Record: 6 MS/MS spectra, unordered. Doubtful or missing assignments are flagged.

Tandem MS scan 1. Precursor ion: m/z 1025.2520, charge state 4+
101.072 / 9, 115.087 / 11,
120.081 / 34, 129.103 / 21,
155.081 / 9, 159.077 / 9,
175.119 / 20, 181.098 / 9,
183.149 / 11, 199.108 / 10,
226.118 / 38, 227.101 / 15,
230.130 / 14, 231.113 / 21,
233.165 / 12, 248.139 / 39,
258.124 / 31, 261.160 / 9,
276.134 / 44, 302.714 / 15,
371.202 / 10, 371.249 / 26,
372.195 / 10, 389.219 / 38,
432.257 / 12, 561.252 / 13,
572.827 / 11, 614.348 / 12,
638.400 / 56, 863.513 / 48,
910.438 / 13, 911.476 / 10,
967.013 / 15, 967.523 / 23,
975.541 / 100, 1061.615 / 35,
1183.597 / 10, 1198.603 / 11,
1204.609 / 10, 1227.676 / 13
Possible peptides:
1. QFLPESAAQTRPAGQQRPEDSAAM[Oxidation]AVTT[Phospho]PTPQPGLPVR picked at isotope +1	40%
Annotation:
101.072 / 9 <a1>, 115.087 / 11 <n/a>,
120.081 / 34 <immonium F>, 129.103 / 21 <n/a>,
155.081 / 9 <PG internal>, 159.077 / 9 <SA internal>,
175.119 / 20 <y1>, 181.098 / 9 <PT-H2O internal>,
183.149 / 11 <n/a>, 199.108 / 10 <PT internal>,
226.118 / 38 <PQ internal>, 227.101 / 15 <PE internal>,
230.130 / 14 <n/a>, 231.113 / 21 <n/a>,
233.165 / 12 <FL-CO internal>, 248.139 / 39 <a2>,
258.124 / 31 <b2-H2O>, 261.160 / 9 <FL internal>,
276.134 / 44 <b2>, 302.714 / 15 <n/a>,
371.202 / 10 <n/a>, 371.249 / 26 <n/a>,
372.195 / 10 <b3-NH3>, 389.219 / 38 <b3>,
432.257 / 12 <y8 2+>, 561.252 / 13 <n/a>,
572.827 / 11 <y11-H3PO4 2+>, 614.348 / 12 <n/a>,
638.400 / 56 <y6>, 863.513 / 48 <y8>,
910.438 / 13 <n/a>, 911.476 / 10 <n/a>,
967.013 / 15 <n/a>, 967.523 / 23 <n/a>,
975.541 / 100 <n/a>, 1061.615 / 35 <y10>,
1183.597 / 10 <n/a>, 1198.603 / 11 <n/a>,
1204.609 / 10 <n/a>, 1227.676 / 13 <n/a>

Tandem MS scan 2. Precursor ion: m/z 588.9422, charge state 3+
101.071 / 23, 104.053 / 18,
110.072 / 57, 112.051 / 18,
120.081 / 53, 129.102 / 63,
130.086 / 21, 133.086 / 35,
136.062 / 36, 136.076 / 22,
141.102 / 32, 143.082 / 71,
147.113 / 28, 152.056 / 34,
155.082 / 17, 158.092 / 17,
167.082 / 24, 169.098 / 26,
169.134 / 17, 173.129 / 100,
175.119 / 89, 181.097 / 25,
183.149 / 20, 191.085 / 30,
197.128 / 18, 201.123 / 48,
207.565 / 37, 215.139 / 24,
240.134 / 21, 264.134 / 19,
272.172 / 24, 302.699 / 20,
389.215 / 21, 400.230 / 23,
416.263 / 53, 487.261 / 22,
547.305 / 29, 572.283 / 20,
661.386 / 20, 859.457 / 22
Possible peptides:
1. SLAT[Phospho]PAAAEFTHSPAGR picked at isotope +1	60%
2. SLATPAAAEFT[Phospho]HSPAGR picked at isotope +1	5%
Annotation (first sequence):
101.071 / 23 <n/a>, 104.053 / 18 <n/a>,
110.072 / 57 <immonium H>, 112.051 / 18 <n/a>,
120.081 / 53 <immonium F>, 129.102 / 63 <n/a>,
130.086 / 21 <n/a>, 133.086 / 35 <n/a>,
136.062 / 36 <n/a>, 136.076 / 22 <n/a>,
141.102 / 32 <n/a>, 143.082 / 71 <n/a>,
147.113 / 28 <n/a>, 152.056 / 34 <n/a>,
155.082 / 17 <n/a>, 158.092 / 17 <y1-NH3>,
167.082 / 24 <n/a>, 169.098 / 26 <n/a>,
169.134 / 17 <n/a>, 173.129 / 100 <a2>,
175.119 / 89 <y1>, 181.097 / 25 <n/a>,
183.149 / 20 <n/a>, 191.085 / 30 <n/a>,
197.128 / 18 <n/a>, 201.123 / 48 <b2>,
207.565 / 37 <n/a>, 215.139 / 24 <n/a>,
240.134 / 21 <PAA internal>, 264.134 / 19 <n/a>,
272.172 / 24 <n/a>, 302.699 / 20 <n/a>,
389.215 / 21 <n/a>, 400.230 / 23 <y4>,
416.263 / 53 <n/a>, 487.261 / 22 <y5>,
547.305 / 29 <n/a>, 572.283 / 20 <y11 2+>,
661.386 / 20 <n/a>, 859.457 / 22 <n/a>

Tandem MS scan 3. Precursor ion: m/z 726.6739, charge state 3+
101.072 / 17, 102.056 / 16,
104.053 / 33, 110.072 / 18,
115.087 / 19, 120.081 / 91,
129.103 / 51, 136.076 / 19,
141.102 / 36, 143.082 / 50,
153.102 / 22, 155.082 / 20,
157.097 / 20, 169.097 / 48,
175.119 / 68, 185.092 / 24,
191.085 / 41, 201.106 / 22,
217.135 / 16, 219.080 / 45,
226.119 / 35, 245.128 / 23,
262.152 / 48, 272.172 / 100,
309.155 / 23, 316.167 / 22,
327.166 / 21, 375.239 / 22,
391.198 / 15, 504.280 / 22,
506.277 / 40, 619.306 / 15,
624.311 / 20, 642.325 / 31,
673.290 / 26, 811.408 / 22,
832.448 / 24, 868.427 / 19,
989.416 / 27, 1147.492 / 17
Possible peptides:
1. PGATPFAPAFSPAGPSQASS[Phospho]PR	60%
2. PGATPFAPAFSPAGPSQAS[Phospho]SPR	20%
3. PGATPFAPAFSPAGPS[Phospho]QASSPR	10%
Annotation (first sequence):
101.072 / 17 <immonium Q>, 102.056 / 16 <n/a>,
104.053 / 33 <n/a>, 110.072 / 18 <n/a>,
115.087 / 19 <n/a>, 120.081 / 91 <immonium F>,
129.103 / 51 <n/a>, 136.076 / 19 <n/a>,
141.102 / 36 <n/a>, 143.082 / 50 <n/a>,
153.102 / 22 <n/a>, 155.082 / 20 <b2>,
157.097 / 20 <n/a>, 169.097 / 48 <n/a>,
175.119 / 68 <y1>, 185.092 / 24 <n/a>,
191.085 / 41 <n/a>, 201.106 / 22 <n/a>,
217.135 / 16 <n/a>, 219.080 / 45 <n/a>,
226.119 / 35 <b3>, 245.128 / 23 <n/a>,
262.152 / 48 <n/a>, 272.172 / 100 <y2>,
309.155 / 23 <b4-H2O>, 316.167 / 22 <PFA internal>,
327.166 / 21 <b4>, 375.239 / 22 <n/a>,
391.198 / 15 <n/a>, 504.280 / 22 <n/a>,
506.277 / 40 <n/a>, 619.306 / 15 <n/a>,
624.311 / 20 <b7-H2O>, 642.325 / 31 <b7>,
673.290 / 26 <n/a>, 811.408 / 22 <y8-H3PO4>,
832.448 / 24 <n/a>, 868.427 / 19 <y9-H3PO4>,
989.416 / 27 <n/a>, 1147.492 / 17 <n/a>

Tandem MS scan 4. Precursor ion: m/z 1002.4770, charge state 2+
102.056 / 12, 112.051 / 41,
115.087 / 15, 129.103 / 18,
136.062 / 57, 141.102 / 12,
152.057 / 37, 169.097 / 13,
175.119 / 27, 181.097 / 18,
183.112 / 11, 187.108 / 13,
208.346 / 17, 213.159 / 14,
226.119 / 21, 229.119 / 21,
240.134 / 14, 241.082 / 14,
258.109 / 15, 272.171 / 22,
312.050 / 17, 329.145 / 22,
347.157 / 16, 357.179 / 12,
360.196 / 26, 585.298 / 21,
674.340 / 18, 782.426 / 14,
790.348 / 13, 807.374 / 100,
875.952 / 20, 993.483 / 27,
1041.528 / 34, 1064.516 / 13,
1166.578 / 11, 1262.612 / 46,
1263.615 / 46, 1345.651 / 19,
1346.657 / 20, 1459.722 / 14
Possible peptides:
1. VSSTALT[Phospho]PTASVPSNNYGR picked at isotope +2	85%
Annotation:
102.056 / 12 <n/a>, 112.051 / 41 <n/a>,
115.087 / 15 <n/a>, 129.103 / 18 <n/a>,
136.062 / 57 <n/a>, 141.102 / 12 <n/a>,
152.057 / 37 <n/a>, 169.097 / 13 <b2-H2O>,
175.119 / 27 <y1>, 181.097 / 18 <n/a>,
183.112 / 11 <n/a>, 187.108 / 13 <b2>,
208.346 / 17 <n/a>, 213.159 / 14 <n/a>,
226.119 / 21 <n/a>, 229.119 / 21 <n/a>,
240.134 / 14 <n/a>, 241.082 / 14 <n/a>,
258.109 / 15 <n/a>, 272.171 / 22 <n/a>,
312.050 / 17 <n/a>, 329.145 / 22 <n/a>,
347.157 / 16 <SSTA internal>, 357.179 / 12 <b4-H2O>,
360.196 / 26 <n/a>, 585.298 / 21 <n/a>,
674.340 / 18 <n/a>, 782.426 / 14 <n/a>,
790.348 / 13 <y7-NH3>, 807.374 / 100 <y7>,
875.952 / 20 <n/a>, 993.483 / 27 <y9>,
1041.528 / 34 <n/a>, 1064.516 / 13 <y10>,
1166.578 / 11 <n/a>, 1262.612 / 46 <y12>,
1263.615 / 46 <y12 isotope>, 1345.651 / 19 <y13-H3PO4>,
1346.657 / 20 <y13-H3PO4 isotope>, 1459.722 / 14 <n/a>

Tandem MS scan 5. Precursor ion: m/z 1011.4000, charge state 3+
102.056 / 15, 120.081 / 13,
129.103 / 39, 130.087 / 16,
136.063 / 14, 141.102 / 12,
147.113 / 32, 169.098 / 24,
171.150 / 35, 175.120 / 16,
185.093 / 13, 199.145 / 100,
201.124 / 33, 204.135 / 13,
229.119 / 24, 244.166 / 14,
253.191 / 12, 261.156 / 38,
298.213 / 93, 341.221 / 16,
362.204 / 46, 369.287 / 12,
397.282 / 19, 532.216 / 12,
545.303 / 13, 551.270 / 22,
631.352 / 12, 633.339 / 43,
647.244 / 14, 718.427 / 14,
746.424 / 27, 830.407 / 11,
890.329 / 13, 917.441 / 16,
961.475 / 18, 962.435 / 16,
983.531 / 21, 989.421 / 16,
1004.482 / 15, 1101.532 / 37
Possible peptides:
1. VETFRIPTNEDS[Phospho]DDDEDENS[Phospho]SITGGK picked at isotope +2	20%
2. VETFRIPTNEDS[Phospho]DDDEDENSS[Phospho]ITGGK picked at isotope +2	20%
3. VETFRIPT[Phospho]NEDSDDDEDENS[Phospho]SITGGK picked at isotope +2	15%
4. VETFRIPT[Phospho]NEDSDDDEDENSS[Phospho]ITGGK picked at isotope +2	15%
Annotation (first sequence):
102.056 / 15 <immonium E>, 120.081 / 13 <immonium F>,
129.103 / 39 <y1-H2O>, 130.087 / 16 <y1-NH3>,
136.063 / 14 <n/a>, 141.102 / 12 <n/a>,
147.113 / 32 <y1>, 169.098 / 24 <n/a>,
171.150 / 35 <n/a>, 175.120 / 16 <n/a>,
185.093 / 13 <n/a>, 199.145 / 100 <n/a>,
201.124 / 33 <a2>, 204.135 / 13 <y2>,
229.119 / 24 <b2>, 244.166 / 14 <n/a>,
253.191 / 12 <n/a>, 261.156 / 38 <y3>,
298.213 / 93 <n/a>, 341.221 / 16 <n/a>,
362.204 / 46 <y4>, 369.287 / 12 <n/a>,
397.282 / 19 <n/a>, 532.216 / 12 <n/a>,
545.303 / 13 <n/a>, 551.270 / 22 <n/a>,
631.352 / 12 <n/a>, 633.339 / 43 <b5>,
647.244 / 14 <n/a>, 718.427 / 14 <a6>,
746.424 / 27 <b6>, 830.407 / 11 <n/a>,
890.329 / 13 <n/a>, 917.441 / 16 <n/a>,
961.475 / 18 <n/a>, 962.435 / 16 <n/a>,
983.531 / 21 <n/a>, 989.421 / 16 <n/a>,
1004.482 / 15 <n/a>, 1101.532 / 37 <n/a>

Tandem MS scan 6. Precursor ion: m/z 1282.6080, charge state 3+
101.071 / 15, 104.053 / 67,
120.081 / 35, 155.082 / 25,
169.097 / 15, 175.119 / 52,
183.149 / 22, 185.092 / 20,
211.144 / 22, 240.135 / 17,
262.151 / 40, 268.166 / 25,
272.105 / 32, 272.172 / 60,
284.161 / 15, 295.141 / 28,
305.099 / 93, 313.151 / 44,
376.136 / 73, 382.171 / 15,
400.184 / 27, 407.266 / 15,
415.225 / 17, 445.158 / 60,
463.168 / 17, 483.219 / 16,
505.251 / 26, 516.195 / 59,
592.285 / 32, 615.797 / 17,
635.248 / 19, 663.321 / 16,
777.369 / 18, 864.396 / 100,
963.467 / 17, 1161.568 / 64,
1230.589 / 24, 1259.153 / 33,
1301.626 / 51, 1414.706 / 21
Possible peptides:
1. GPLFGPSGINTSNNGAFSPSQSTLLAS[Phospho]PTVSNASGWSR picked at isotope +2	70%
2. GPLFGPSGINTSNN[Deamidated]GAFSPSQSTLLAS[Phospho]PTVSNASGWSR picked at isotope +1	15%
Annotation (first sequence):
101.071 / 15 <immonium Q>, 104.053 / 67 <n/a>,
120.081 / 35 <immonium F>, 155.082 / 25 <b2>,
169.097 / 15 <n/a>, 175.119 / 52 <y1>,
183.149 / 22 <PL-CO internal>, 185.092 / 20 <PS internal>,
211.144 / 22 <PL internal>, 240.135 / 17 <n/a>,
262.151 / 40 <y2>, 268.166 / 25 <b3>,
272.105 / 32 <n/a>, 272.172 / 60 <n/a>,
284.161 / 15 <n/a>, 295.141 / 28 <PSQ-H2O internal>,
305.099 / 93 <n/a>, 313.151 / 44 <PSQ internal>,
376.136 / 73 <n/a>, 382.171 / 15 <n/a>,
400.184 / 27 <SPSQ internal>, 407.266 / 15 <n/a>,
415.225 / 17 <n/a>, 445.158 / 60 <n/a>,
463.168 / 17 <n/a>, 483.219 / 16 <n/a>,
505.251 / 26 <y4>, 516.195 / 59 <n/a>,
592.285 / 32 <y5>, 615.797 / 17 <y12-H3PO4 2+>,
635.248 / 19 <n/a>, 663.321 / 16 <y6>,
777.369 / 18 <y7>, 864.396 / 100 <y8>,
963.467 / 17 <y9>, 1161.568 / 64 <y11>,
1230.589 / 24 <y12-H3PO4>, 1259.153 / 33 <n/a>,
1301.626 / 51 <n/a>, 1414.706 / 21 <y14-H3PO4>

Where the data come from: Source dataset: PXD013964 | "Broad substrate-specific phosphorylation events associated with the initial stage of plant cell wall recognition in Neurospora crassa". Organism of origin: Neurospora crassa. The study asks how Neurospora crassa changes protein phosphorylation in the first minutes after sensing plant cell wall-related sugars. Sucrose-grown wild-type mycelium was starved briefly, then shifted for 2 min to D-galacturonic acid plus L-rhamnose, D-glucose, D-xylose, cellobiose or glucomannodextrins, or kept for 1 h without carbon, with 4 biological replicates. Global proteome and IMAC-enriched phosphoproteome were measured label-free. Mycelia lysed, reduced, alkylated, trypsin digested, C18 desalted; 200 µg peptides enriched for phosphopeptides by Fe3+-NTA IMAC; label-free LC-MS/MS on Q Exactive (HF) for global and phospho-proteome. Proteolysis was carried out with trypsin.